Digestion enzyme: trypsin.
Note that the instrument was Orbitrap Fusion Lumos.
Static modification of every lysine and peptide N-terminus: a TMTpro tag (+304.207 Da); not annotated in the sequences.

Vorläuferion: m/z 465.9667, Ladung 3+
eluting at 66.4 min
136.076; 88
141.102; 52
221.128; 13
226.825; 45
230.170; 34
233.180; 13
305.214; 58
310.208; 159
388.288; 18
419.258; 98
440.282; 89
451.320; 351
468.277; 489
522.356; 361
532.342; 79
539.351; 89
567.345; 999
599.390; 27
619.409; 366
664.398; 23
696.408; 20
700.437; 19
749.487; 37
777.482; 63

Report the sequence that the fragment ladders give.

At charge 3+, a precursor m/z of 465.9667 gives a neutral mass of 1394.878 Da.

y fragments, read from the C-terminus, starting with one water and one proton (19.018):
y1 451.320: +432.302 = K(+304.21)
y2 522.356: +71.036 = A
y3 619.409: +97.053 = P
The gap from the last y ion to the whole peptide (MH+) is 776.48, which corresponds to unidentified residues

In the b series, reading runs from the N-terminus and begins at a proton (1.007):
b1 468.277: +467.270 = Y with the terminal +304.21
b2 567.345: +99.068 = V
b3 664.398: +97.053 = P
b4 777.482: +113.084 = L/I
Last b -> MH+ - H2O (whole peptide): 600.39 = unidentified residues

Peptide match YVPLPAK; calc. mass 1394.878 Da. The mass differences alone cannot distinguish L from I.

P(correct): 99%
Interpreted peaks:
ion	m/z
y1	451.320
y2	522.356
y3	619.409
y3^2+	310.208
b1	468.277
b2	567.345
b3	664.398
b4	777.482
a1	440.282
a2	539.351
a4	749.487
imm Y	136.076
tag ion	305.214